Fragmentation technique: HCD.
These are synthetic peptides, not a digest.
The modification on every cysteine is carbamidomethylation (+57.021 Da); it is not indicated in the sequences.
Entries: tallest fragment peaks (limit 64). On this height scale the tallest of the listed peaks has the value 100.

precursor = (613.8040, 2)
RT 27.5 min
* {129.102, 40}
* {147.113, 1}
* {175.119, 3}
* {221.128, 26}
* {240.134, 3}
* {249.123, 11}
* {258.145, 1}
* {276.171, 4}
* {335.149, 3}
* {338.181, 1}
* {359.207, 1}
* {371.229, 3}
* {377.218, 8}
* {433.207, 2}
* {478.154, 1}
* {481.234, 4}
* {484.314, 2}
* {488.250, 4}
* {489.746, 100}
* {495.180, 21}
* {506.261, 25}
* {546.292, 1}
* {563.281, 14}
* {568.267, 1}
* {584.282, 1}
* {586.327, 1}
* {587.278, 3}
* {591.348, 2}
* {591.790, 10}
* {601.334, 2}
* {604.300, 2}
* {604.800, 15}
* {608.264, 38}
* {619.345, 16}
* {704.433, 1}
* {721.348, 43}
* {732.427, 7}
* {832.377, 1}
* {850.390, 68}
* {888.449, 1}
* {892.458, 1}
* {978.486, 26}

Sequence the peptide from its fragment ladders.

The uncharged mass of the precursor at m/z 613.8040 (2+) is 1225.593 Da.

Start at 19.018 (water plus a proton) and follow the y series from the C-terminus:
y1 175.119: +156.101 = R
y2 335.149: +160.030 = C(+57.02)
y3 495.180: +160.031 = C(+57.02)
y4 608.264: +113.084 = L/I
y5 721.348: +113.084 = L/I
y6 850.390: +129.042 = E
y7 978.486: +128.096 = K
MH+ minus the last y ion: 248.11 = a gap consistent with F + T

The b ions, taken from the N-terminus, build up from a proton (1.007):
b2 249.123: +248.116 = a gap consistent with F + T
b3 377.218: +128.095 = K
b4 506.261: +129.043 = E
b5 619.345: +113.084 = L/I
b6 732.427: +113.082 = L/I
b7 892.458: +160.031 = C(+57.02)
Difference between MH+ less water and the last b ion: 316.13 = a gap consistent with C(+57.02) + R

What the steps support is {248.116}KELLCCR; they leave the rest open. L = Leu or Ile.

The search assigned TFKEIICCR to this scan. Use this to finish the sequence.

248.116 Da is TF, whose residues add up to 248.116.
Whole peptide: calculated 1225.595 Da, measured 1225.593.

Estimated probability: 99%
Matched peaks: y(7)^2 489.746, y(6) 850.390, y(5) 721.348, y(4) 608.264, y(7) 978.486, a(2) 221.128, b(4) 506.261, y(3) 495.180, b(5) 619.345, parent-18^2 604.800, y(8)^2 563.281, b(2) 249.123, b(3) 377.218, b(6) 732.427, b(4)-18 488.250, y(7)-17^2 481.234, int. FK 276.171, int. KEI 371.229, y(1) 175.119, y(2) 335.149, int. KE-18 240.134, int. KEII 484.314, a(5) 591.348, b(5)-18 601.334, int. KE 258.145, y(6)-18 832.377, b(7) 892.458, b(3)-18 359.207, y(3)-17 478.154, a(6) 704.433